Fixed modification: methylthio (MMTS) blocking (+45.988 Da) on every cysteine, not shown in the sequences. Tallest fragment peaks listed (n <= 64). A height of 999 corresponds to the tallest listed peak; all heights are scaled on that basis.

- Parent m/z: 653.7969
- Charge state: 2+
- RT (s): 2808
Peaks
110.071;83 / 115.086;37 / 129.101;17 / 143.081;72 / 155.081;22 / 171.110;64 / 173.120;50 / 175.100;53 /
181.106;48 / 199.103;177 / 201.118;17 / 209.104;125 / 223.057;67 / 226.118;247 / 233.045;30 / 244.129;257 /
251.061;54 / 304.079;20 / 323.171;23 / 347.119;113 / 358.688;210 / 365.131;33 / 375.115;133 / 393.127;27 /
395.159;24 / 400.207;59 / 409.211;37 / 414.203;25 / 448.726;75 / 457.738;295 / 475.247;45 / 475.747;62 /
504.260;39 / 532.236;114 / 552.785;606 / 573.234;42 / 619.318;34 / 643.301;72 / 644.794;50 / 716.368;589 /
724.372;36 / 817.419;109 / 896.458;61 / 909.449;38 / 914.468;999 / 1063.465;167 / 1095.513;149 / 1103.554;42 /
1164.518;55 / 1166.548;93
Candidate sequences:
1) AATCPTPSTQAGR 0.99
Precursor error: -1.0 ppm
Share of listed intensity explained: 61%
Cleavages seen: 6 of 12
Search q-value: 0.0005
Neutral mass: 1305.579 Da
Cleavage: one end was not made by the enzyme
Fragment ions:
mz,ion
619.318,y6+
716.368,y7+
358.688,y7++
817.419,y8+
409.211,y8++
914.468,y9+
457.738,y9++
1063.465,y10+
532.236,y10++
1164.518,y11+
143.081,b2+
244.129,b3+
393.127,b4+
400.207,y8-H2O++
896.458,y9-H2O+
226.118,b3-H2O+
375.115,b4-H2O+
115.086,a2+
365.131,a4+
644.794,precursor-H2O++

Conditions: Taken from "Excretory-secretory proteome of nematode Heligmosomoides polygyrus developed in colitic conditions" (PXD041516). The material is from Heligmosomoides polygyrus bakeri. Cleavage enzyme: trypsin. The peptides were measured on LTQ Orbitrap Elite.